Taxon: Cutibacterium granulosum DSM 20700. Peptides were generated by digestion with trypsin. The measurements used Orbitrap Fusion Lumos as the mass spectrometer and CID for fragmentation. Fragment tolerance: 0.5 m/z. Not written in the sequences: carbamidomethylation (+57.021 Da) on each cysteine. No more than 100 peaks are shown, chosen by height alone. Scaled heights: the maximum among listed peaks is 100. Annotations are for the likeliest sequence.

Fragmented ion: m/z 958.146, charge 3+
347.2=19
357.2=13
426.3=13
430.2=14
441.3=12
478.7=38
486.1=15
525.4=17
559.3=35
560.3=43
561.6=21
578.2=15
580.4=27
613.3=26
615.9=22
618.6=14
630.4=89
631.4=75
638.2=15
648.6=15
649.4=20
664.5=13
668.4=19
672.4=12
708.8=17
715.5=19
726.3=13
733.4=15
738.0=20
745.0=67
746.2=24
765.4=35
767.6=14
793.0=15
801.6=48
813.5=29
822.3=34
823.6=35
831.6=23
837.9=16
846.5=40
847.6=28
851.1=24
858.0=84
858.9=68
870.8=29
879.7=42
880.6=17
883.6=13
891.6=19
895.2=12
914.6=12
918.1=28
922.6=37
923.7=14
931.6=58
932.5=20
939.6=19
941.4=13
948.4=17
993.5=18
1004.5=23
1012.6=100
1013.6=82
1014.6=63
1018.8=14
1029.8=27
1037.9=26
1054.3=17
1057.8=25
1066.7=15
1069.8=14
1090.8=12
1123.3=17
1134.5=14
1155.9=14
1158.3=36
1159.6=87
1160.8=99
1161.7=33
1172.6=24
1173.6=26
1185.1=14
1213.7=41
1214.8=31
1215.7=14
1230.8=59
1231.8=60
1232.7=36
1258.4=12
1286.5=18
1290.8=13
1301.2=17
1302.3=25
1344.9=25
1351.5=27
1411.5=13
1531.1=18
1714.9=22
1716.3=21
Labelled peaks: 347.2 y3, 559.3 y5, 630.4 y6, 1012.6 y10, 1159.6 y11, 580.4 y11 2+, 1230.8 y12, 615.9 y12 2+, 879.7 y17 2+, 1213.7 b12, 822.3 b16 2+, 613.3 y6-NH3, 672.4 b7-H2O or y13 2+, 1214.8 b12 isotope
Assignment: DIMAMGAR(+0.98)PIGVMNALAFGPLDAPDTAR
How sure: moderate, 65%
Other possibilities: DIMAMGARPIGVMN(+0.98)ALAFGPLDAPDTAR, very low, 15%
The doubt is over which residue is modified.
Measured neutral mass: 2871.416 Da